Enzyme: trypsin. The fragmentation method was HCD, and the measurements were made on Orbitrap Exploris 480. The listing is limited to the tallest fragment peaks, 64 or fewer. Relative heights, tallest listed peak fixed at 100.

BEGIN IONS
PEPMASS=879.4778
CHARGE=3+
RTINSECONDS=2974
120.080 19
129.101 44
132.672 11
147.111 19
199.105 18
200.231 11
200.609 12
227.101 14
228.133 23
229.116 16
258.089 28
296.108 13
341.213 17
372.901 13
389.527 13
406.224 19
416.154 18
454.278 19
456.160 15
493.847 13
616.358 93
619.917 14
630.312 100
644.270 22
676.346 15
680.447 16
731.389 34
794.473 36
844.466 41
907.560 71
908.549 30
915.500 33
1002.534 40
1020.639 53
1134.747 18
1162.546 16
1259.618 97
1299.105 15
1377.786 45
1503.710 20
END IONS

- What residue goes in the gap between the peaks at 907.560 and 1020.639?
  The observed gap, 113.079, agrees with the residue mass of leucine or isoleucine (L/I), 113.084.

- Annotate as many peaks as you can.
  {"147.111": "y1 +K", "406.224": "y4 +STA", "616.358": "y6 +PI", "731.389": "y7 +D", "844.466": "y8 +L", "915.500": "y9 +A", "1002.534": "y10 +S", "1162.546": "y11 +C[Carbamidomethyl]", "1259.618": "y12 +P", "630.312": "y12^2", "1503.710": "y14 +DE", "228.133": "b3 +GVA", "341.213": "b4 +I", "794.473": "b8", "907.560": "b9 +L", "454.278": "b9^2", "1020.639": "b10 +L", "1377.786": "b13 +LDE", "129.101": "a2", "199.105": "int PE-28", "227.101": "int PE", "229.116": "int EV", "258.089": "int PC[Carbamidomethyl]", "416.154": "int PC[Carbamidomethyl]SA"}

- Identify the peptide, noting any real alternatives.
  GVAIKPEVLLLDEPC[Carbamidomethyl]SALDPISTAK
Estimated confidence: 0.99